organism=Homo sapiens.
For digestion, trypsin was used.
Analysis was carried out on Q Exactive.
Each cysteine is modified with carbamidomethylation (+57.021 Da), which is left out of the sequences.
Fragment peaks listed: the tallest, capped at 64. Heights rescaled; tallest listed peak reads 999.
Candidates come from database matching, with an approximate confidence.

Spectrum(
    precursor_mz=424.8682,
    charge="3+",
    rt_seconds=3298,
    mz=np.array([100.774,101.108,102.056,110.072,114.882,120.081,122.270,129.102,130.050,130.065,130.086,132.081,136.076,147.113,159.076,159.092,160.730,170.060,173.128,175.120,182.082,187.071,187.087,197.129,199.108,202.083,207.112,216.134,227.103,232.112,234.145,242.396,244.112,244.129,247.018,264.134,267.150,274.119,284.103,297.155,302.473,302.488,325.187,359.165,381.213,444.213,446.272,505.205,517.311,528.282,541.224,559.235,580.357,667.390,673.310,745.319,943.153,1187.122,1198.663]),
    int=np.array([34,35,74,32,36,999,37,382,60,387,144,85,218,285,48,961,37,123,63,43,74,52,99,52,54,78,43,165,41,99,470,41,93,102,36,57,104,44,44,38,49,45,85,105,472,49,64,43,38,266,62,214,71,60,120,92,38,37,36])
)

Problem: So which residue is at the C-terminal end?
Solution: Lysine, K.

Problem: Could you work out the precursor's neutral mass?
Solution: 1271.583 Da, which is the difference m/z − 1.00728 multiplied by 3.

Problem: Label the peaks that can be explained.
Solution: 147.11 is y1 +K; 234.15 is y2 +S; 381.21 is y3 +F; 528.28 is y4 +F; 244.13 is b2 +KD; 444.21 is b4 +AE; 559.24 is b5 +D; 745.32 is b6 +W; 129.10 is y1-18; 130.09 is y1-17; 227.10 is b2-17; 297.16 is b3-18; 541.22 is b5-18; 101.11 is a1; 216.13 is a2; 159.08 is int DA-28; 187.07 is int DA; 102.06 is immonium E; 120.08 is immonium F; 159.09 is immonium W

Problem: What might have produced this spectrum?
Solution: KDAEDWFFSK (high, 99%)